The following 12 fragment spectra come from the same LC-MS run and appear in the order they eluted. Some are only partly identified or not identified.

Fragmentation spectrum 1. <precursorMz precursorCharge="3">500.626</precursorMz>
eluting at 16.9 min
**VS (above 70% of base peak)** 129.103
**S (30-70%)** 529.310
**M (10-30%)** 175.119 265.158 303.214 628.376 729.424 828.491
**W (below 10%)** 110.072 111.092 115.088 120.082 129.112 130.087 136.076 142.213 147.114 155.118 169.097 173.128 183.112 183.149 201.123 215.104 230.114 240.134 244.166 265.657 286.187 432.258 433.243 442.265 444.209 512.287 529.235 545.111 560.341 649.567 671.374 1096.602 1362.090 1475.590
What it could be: {"VKVDTQVTVPEKR picked at isotope +1": "98%"}
Calculated mass: 1497.8515 Da
What each peak is: {"175.119": "y1", "303.214": "y2", "432.258": "y3", "529.310": "y4", "265.158": "y4^2", "628.376": "y5", "729.424": "y6", "828.491": "y7", "442.265": "b4", "671.374": "b6", "286.187": "y2-NH3", "512.287": "y4-NH3", "155.118": "b3-H2O^2", "173.128": "internal-VT-CO", "183.112": "internal-VT-H2O", "201.123": "internal-VT", "215.104": "internal-VD", "230.114": "internal-TQ", "444.209": "internal-VDTQ", "129.112": "imm. R"}

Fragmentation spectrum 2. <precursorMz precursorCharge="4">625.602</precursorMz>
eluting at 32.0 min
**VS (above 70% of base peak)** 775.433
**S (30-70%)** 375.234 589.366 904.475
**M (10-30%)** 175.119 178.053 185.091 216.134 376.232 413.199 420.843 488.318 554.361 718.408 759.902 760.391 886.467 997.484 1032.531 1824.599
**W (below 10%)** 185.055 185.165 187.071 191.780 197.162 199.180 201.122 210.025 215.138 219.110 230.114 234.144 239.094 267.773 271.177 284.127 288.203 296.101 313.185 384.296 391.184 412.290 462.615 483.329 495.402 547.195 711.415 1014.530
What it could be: {"KIAVAAASKPSVEITQEGETLSIR picked at isotope +1": "99%"}
Calculated mass: 2497.3752 Da
What each peak is: {"175.119": "y1", "288.203": "y2", "375.234": "y3", "488.318": "y4", "589.366": "y5", "718.408": "y6", "775.433": "y7", "904.475": "y8", "1032.531": "y9", "412.290": "b4", "483.329": "b5", "554.361": "b6", "271.177": "y2-NH3", "886.467": "y8-H2O", "384.296": "a4", "185.091": "internal-PS", "187.071": "internal-EG", "201.122": "internal-LS", "215.138": "internal-IT", "216.134": "internal-SK", "230.114": "internal-TQ", "313.185": "internal-SKP", "413.199": "internal-PSVE"}

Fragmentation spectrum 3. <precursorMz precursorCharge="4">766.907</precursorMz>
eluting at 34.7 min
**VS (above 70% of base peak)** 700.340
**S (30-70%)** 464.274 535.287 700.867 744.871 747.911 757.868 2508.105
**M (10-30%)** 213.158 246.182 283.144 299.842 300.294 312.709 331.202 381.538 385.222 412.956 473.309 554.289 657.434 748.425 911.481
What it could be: {"RVEKVDGGLDSQDVATSLGVDHQAIVGAVK picked at isotope +1": "60%"}
What each peak is: {"246.182": "y2", "473.309": "y5", "657.434": "y7", "747.911": "y15^2", "385.222": "b3", "535.287": "b10^2", "700.340": "b13^2"}

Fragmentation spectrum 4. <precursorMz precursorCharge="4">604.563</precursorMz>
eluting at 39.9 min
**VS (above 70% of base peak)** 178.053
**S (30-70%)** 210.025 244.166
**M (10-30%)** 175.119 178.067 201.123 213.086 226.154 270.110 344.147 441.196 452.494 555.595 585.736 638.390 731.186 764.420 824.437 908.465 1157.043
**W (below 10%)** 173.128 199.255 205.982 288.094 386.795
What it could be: {"APKVEIEGPDLDIEGSGGFKMPK picked at isotope +1": "60%"}
What each peak is: {"244.166": "y2", "764.420": "y7", "908.465": "y9", "638.390": "b6", "824.437": "b8", "226.154": "y2-H2O", "270.110": "internal-GPD", "344.147": "internal-DLD", "441.196": "internal-PDLD"}

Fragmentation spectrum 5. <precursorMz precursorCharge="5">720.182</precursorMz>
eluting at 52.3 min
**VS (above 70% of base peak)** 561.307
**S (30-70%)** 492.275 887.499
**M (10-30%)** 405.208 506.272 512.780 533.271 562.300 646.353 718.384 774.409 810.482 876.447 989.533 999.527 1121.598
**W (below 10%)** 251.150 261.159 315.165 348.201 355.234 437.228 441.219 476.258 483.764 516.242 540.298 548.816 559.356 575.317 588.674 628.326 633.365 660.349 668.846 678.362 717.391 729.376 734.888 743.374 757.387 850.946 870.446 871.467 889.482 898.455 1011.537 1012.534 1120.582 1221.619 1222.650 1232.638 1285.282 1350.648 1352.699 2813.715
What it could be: {"AYQHKVGNIIETMITEAFIKADPHIQIQGSGGK picked at isotope +2": "90%"}
Calculated mass: 3593.8664 Da
What each peak is: {"261.159": "y3", "405.208": "y5", "533.271": "y6", "646.353": "y7", "774.409": "y8", "887.499": "y9", "512.780": "y10^2", "1121.598": "y11", "561.307": "y11^2", "718.384": "y14^2", "628.326": "b5", "898.455": "b8", "1011.537": "b9", "506.272": "b9^2", "743.374": "b13^2", "516.242": "y6-NH3", "315.165": "y7-NH3^2", "757.387": "y8-NH3", "441.219": "b8-NH3^2", "668.846": "b12-H2O^2", "251.150": "internal-HI", "348.201": "internal-PHI", "355.234": "internal-IQI", "476.258": "internal-PHIQ", "1012.534": "b9 13C"}

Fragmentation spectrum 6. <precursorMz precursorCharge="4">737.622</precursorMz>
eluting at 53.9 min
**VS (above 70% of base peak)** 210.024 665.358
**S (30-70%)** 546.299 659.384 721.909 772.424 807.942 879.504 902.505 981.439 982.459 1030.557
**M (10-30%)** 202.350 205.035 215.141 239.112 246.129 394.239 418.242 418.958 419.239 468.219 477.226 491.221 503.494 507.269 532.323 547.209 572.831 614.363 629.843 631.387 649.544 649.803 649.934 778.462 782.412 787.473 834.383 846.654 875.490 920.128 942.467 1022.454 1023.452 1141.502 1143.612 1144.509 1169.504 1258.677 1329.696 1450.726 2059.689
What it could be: {"TSPSARDYSGFYATIADLQDKIQAATR picked at isotope +1": "99%"}
Calculated mass: 2945.4519 Da
What each peak is: {"418.242": "y4", "546.299": "y5", "659.384": "y6", "787.473": "y7", "394.239": "y7^2", "902.505": "y8", "1030.557": "y9", "1258.677": "y11", "629.843": "y11^2", "1329.696": "y12", "665.358": "y12^2", "721.909": "y13^2", "772.424": "y14^2", "807.942": "y15^2", "920.128": "y25^3", "1022.454": "b10", "1169.504": "b11", "507.269": "y9-NH3^2", "215.141": "internal-TI", "1023.452": "b10 13C"}

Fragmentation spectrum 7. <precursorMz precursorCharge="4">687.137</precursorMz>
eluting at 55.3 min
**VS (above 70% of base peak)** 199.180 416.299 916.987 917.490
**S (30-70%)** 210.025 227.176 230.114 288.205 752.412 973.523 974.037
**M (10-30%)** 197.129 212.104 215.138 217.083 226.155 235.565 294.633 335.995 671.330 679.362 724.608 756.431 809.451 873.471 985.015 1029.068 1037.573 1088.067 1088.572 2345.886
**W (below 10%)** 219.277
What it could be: {"LLITQTQLSELTSVRDTLEADLRK picked at isotope +2": "90%"}
Calculated mass: 2742.5127 Da
What each peak is: {"416.299": "y3", "752.412": "y13^2", "873.471": "y15^2", "916.987": "y16^2", "973.523": "y17^2", "1037.573": "y18^2", "1088.067": "y19^2", "227.176": "b2", "199.180": "a2", "197.129": "internal-IT-H2O", "212.104": "internal-TQ-H2O", "215.138": "internal-IT", "217.083": "internal-SE", "230.114": "internal-TQ", "917.490": "y16^2 13C", "1088.572": "y19^2 13C"}

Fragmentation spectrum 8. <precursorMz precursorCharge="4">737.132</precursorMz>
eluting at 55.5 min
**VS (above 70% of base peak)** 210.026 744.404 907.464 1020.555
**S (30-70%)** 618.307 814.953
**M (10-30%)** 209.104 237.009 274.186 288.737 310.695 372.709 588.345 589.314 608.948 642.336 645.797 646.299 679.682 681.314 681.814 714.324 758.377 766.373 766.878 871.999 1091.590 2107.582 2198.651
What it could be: {"HSC[Carbamidomethyl]YDRSTLVAALGALHALYMPLEVR picked at isotope +2": "90%"}
Calculated mass: 2942.4895 Da
What each peak is: {"274.186": "y2", "744.404": "y6", "372.709": "y6^2", "907.464": "y7", "1020.555": "y8", "1091.590": "y9", "645.797": "b11^2", "681.314": "b12^2", "766.373": "b14^2", "618.307": "b17^3", "679.682": "b19^3", "209.104": "internal-HA", "646.299": "b11^2 13C", "681.814": "b12^2 13C", "766.878": "b14^2 13C"}

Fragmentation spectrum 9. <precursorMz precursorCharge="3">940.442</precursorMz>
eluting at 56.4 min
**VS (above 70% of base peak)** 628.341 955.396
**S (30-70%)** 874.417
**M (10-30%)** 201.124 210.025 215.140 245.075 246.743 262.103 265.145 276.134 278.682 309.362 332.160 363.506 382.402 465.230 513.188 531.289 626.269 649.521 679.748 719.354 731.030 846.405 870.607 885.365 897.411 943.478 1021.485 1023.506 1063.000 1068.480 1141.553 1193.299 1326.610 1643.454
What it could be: {"NTHC[Carbamidomethyl]IEEALQMANQFAQLKLSENE picked at isotope +1": "85%"}
Calculated mass: 2817.3062 Da
What each peak is: {"262.103": "y2", "719.354": "y6", "513.188": "b4", "626.269": "b5", "955.396": "b8", "1068.480": "b9", "245.075": "y2-NH3", "943.478": "y8-NH3", "1023.506": "y18-H2O^2"}

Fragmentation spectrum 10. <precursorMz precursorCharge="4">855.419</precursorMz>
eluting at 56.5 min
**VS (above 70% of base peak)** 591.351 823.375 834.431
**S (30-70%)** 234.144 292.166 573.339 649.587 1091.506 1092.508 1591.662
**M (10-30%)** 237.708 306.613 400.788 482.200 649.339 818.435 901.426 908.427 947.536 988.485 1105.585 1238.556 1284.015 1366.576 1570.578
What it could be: {"VTYKVPEPTGEHFFAESFDMGTLDSWVLSK picked at isotope +1": "60%"}
What each peak is: {"234.144": "y2", "834.431": "y7", "1105.585": "y10", "591.351": "b5", "1091.506": "b19^2", "573.339": "b5-H2O", "908.427": "b16-NH3^2", "292.166": "internal-YK"}

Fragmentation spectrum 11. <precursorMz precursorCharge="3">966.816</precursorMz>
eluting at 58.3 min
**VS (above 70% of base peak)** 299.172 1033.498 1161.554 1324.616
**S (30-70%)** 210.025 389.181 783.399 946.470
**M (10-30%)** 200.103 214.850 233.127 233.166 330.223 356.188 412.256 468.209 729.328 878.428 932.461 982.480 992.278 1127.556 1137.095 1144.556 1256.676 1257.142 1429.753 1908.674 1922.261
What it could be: {"QAVIVTMDPYQVNLYQSYTTFTGTR picked at isotope +2": "90%"}
Calculated mass: 2895.4113 Da
What each peak is: {"783.399": "y7", "946.470": "y8", "1033.498": "y9", "1161.554": "y10", "1324.616": "y11", "200.103": "b2", "299.172": "b3", "412.256": "b4", "389.181": "internal-PYQ"}

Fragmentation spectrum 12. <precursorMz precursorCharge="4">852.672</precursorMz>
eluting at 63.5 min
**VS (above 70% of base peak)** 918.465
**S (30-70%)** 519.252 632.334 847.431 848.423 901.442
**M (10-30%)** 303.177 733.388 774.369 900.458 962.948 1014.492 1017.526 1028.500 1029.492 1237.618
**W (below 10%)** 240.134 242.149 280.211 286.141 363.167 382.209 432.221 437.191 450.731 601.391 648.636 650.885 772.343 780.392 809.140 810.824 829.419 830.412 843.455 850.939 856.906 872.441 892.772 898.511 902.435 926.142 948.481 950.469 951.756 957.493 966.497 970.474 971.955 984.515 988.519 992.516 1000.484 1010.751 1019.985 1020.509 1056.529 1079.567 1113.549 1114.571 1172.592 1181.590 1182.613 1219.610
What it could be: {"GLDENKDGKVSFQEYMTLIGYVANTLSEQR picked at isotope +2": "99%"}
Calculated mass: 3404.6558 Da
What each peak is: {"303.177": "y2", "432.221": "y3", "519.252": "y4", "632.334": "y5", "733.388": "y6", "847.431": "y7", "918.465": "y8", "1017.526": "y9", "1237.618": "y11", "286.141": "b3", "772.343": "b7", "1056.529": "b10", "774.369": "b14^2", "971.955": "b17^2", "1028.500": "b18^2", "1113.549": "b20^2", "829.419": "y7-H2O", "830.412": "y7-NH3", "900.458": "y8-H2O", "901.442": "y8-NH3", "450.731": "y8-H2O^2", "1219.610": "y11-H2O", "962.948": "b17-H2O^2", "1019.985": "b18-NH3^2", "363.167": "internal-SFQ"}

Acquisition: The biological source of the sample is Salmo salar. Conditions of this sample: material: skin mucus; time: 7 weeks of feeding. Protease used: trypsin. Fragmentation: HCD; instrument: Q Exactive.